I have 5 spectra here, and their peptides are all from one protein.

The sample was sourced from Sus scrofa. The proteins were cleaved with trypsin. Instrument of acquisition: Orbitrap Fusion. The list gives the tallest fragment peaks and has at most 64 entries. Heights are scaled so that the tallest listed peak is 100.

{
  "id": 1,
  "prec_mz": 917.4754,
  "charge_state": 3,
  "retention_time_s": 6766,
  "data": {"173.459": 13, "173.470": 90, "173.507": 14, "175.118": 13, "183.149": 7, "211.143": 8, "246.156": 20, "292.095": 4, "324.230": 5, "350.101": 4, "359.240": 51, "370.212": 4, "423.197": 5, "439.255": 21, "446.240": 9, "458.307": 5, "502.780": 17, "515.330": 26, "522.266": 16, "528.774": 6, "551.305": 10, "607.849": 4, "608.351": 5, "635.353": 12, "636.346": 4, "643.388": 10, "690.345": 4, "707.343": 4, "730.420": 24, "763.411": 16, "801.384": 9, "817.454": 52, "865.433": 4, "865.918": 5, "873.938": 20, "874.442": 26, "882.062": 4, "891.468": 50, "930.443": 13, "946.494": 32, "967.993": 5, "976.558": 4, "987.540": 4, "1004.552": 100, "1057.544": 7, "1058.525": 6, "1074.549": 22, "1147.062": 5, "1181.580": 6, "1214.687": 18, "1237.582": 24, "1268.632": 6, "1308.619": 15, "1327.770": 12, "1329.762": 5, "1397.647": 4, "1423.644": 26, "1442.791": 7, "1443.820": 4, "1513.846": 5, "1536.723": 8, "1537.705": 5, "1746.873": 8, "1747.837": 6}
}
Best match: DAVHVLQQLPLLDAM[Dioxidation]QESSQGVLAR
Match probability: 90%
Fragment matches: y1 = 175.118, y2 = 246.156, y3 = 359.240, y4 = 458.307, y5 = 515.330, y6 = 643.388, y7 = 730.420, y8 = 817.454, y9 = 946.494, y10 = 1074.549, y11 = 1237.582, y12 = 1308.619, y13 = 1423.644, y14 = 1536.723, y16 = 1746.873, y16^2 = 873.938, y19^2 = 1058.525, b4 = 423.197, b5 = 522.266, b6 = 635.353, b7 = 763.411, b8 = 891.468, b8^2 = 446.240, b9 = 1004.552, b9^2 = 502.780, b10^2 = 551.305, b11 = 1214.687, b11^2 = 607.849, b12 = 1327.770, b13 = 1442.791, b14 = 1513.846, b21^2 = 1147.062, y10-H2O^2 = 528.774, y16-NH3^2 = 865.433, b8-NH3 = 874.442, a9 = 976.558, LP-CO internal = 183.149, LP internal = 211.143, M[Dioxidation]Q internal = 292.095, LPL internal = 324.230, DAM[Dioxidation] internal = 350.101, PLLD internal = 439.255, b11^2+i = 608.351

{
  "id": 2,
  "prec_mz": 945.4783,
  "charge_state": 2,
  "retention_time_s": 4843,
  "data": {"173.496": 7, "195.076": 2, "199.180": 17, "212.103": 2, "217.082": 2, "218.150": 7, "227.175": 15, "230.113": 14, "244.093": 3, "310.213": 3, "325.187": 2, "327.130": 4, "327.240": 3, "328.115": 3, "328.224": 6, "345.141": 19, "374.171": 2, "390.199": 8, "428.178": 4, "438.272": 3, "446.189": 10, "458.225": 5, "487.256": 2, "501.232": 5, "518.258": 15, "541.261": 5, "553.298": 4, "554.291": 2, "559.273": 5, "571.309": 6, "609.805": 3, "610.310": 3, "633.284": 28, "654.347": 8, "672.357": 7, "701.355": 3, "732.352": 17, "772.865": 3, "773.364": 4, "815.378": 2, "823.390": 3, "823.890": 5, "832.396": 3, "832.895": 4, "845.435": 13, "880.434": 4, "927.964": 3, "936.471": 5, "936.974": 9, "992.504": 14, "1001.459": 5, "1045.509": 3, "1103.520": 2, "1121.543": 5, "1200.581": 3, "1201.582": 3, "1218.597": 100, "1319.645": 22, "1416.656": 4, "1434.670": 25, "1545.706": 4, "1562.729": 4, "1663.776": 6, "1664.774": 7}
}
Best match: ILTQDTPEFLVDQGN[Deamidated]AK
Match probability: 95%
Fragment matches: y2 = 218.150, y4 = 390.199, y5 = 518.258, y6 = 633.284, y7 = 732.352, y8 = 845.435, y9 = 992.504, y10 = 1121.543, y11 = 1218.597, y11^2 = 609.805, y12 = 1319.645, y13 = 1434.670, y14 = 1562.729, y15 = 1663.776, y15^2 = 832.396, b2 = 227.175, b3 = 328.224, b5 = 571.309, b6 = 672.357, b9 = 1045.509, y5-NH3 = 501.232, y11-H2O = 1200.581, y11-NH3 = 1201.582, y13-H2O = 1416.656, y14-NH3 = 1545.706, y14-H2O^2 = 772.865, y14-NH3^2 = 773.364, y15-H2O^2 = 823.390, y15-NH3^2 = 823.890, b3-H2O = 310.213, b4-H2O = 438.272, b5-H2O = 553.298, b6-H2O = 654.347, b8-H2O = 880.434, a2 = 199.180, prec-H2O^2 = 936.471, prec-NH3^2 = 936.974, TQ-H2O internal = 212.103, DT internal = 217.082, TQ internal = 230.113, QD internal = 244.093, TQD-H2O internal = 327.130, TQD internal = 345.141, PEF internal = 374.171, TQDT internal = 446.189, LTQD internal = 458.225, PEFL internal = 487.256, y11^2+i = 610.310, y15^2+i = 832.895, y15+i = 1664.774

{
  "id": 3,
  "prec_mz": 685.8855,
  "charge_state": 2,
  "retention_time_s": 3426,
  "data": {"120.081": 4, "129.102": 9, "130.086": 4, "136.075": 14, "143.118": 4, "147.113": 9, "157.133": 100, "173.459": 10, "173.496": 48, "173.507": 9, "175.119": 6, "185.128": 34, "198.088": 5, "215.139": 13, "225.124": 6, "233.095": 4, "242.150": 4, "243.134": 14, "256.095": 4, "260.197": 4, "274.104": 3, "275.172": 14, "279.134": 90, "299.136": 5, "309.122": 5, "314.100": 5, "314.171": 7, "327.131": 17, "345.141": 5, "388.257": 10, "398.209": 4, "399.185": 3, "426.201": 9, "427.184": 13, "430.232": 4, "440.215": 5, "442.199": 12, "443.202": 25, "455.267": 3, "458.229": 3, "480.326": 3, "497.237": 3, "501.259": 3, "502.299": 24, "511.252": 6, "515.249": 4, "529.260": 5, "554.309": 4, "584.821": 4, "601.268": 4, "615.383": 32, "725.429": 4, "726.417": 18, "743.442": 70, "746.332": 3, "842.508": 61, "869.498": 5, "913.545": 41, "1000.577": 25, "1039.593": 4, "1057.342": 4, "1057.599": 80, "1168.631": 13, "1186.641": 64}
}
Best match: AIEGSAVQLNLGAK
Match probability: 99%
Fragment matches: y1 = 147.113, y3 = 275.172, y4 = 388.257, y5 = 502.299, y6 = 615.383, y7 = 743.442, y8 = 842.508, y9 = 913.545, y10 = 1000.577, y11 = 1057.599, y12 = 1186.641, b2 = 185.128, b3 = 314.171, b5 = 458.229, b6 = 529.260, y1-H2O = 129.102, y1-NH3 = 130.086, y7-NH3 = 726.417, y11-H2O = 1039.593, y12-H2O = 1168.631, y12-H2O^2 = 584.821, b5-H2O = 440.215, b6-H2O = 511.252, a2 = 157.133, a5 = 430.232, IE-CO internal = 215.139, IE-H2O internal = 225.124, QL internal = 242.150, IE internal = 243.134, EGS-H2O internal = 256.095, EGS internal = 274.104, EGSA internal = 345.141

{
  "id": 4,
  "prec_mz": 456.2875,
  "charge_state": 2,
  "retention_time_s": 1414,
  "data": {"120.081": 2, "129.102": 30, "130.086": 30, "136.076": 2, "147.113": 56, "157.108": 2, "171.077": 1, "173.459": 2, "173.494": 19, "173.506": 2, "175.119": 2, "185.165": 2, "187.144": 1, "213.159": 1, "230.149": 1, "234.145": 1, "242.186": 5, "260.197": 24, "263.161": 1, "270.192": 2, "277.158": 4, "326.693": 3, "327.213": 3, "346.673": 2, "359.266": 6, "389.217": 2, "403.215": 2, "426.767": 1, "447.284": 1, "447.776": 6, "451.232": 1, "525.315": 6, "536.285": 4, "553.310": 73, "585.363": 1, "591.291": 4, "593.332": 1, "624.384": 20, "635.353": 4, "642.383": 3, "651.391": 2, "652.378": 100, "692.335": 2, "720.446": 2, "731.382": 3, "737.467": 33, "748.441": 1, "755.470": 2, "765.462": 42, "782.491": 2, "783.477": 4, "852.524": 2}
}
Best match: RLGPEVIK
Match probability: 99%
Fragment matches: y1 = 147.113, y2 = 260.197, y3 = 359.266, y5 = 585.363, y6 = 642.383, y7 = 755.470, b2 = 270.192, b3 = 327.213, b5 = 553.310, b5^2 = 277.158, b6 = 652.378, b6^2 = 326.693, b7 = 765.462, y1-H2O = 129.102, y1-NH3 = 130.086, y2-H2O = 242.186, b5-NH3 = 536.285, b6-NH3 = 635.353, b7-NH3 = 748.441, a5 = 525.315, a6 = 624.384, a7 = 737.467, prec-H2O^2 = 447.284, prec-NH3^2 = 447.776, VI-CO internal = 185.165, VI internal = 213.159

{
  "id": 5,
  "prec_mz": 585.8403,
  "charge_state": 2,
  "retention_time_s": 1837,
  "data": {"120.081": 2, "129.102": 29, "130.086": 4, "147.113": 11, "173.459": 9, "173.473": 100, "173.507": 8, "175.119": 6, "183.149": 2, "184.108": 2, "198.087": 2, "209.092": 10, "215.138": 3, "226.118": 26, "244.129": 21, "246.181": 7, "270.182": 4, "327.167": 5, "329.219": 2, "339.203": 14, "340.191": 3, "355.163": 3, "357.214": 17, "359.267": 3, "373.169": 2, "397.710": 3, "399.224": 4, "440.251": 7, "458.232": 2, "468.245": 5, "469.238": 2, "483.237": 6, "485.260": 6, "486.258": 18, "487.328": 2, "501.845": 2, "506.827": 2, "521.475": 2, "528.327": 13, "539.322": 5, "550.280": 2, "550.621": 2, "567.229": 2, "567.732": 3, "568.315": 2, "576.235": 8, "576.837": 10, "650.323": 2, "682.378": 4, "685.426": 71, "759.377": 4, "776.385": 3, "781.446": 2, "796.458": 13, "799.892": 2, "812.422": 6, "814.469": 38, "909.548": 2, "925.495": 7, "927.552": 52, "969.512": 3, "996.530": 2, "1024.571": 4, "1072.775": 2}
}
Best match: DKLEPTQIVK
Match probability: 99%
Fragment matches: y1 = 147.113, y2 = 246.181, y3 = 359.267, y4 = 487.328, y6 = 685.426, y7 = 814.469, y8 = 927.552, y9^2 = 528.327, b2 = 244.129, b3 = 357.214, b4 = 486.258, b7 = 812.422, b8 = 925.495, b9 = 1024.571, y1-H2O = 129.102, y1-NH3 = 130.086, y7-H2O = 796.458, y7-NH3^2 = 399.224, y8-H2O = 909.548, b2-H2O = 226.118, b3-H2O = 339.203, b3-NH3 = 340.191, b4-H2O = 468.245, b7-H2O^2 = 397.710, a3 = 329.219, prec-H2O^2 = 576.837, PTQ internal = 327.167, PTQI internal = 440.251, PTQIV internal = 539.322

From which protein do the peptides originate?
BPI fold containing family B member 1 (BPIFB1, A0A4X1T1S8).

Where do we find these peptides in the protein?
RLGPEVIK (30-37), DAVHVLQQLPLLDAMQESSQGVLAR (48-72), AIEGSAVQLNLGAK (233-246), DKLEPTQIVK (325-334), ILTQDTPEFLVDQGNAK (335-351).

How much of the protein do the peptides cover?
Coverage by residue: 74 of 479 (15%).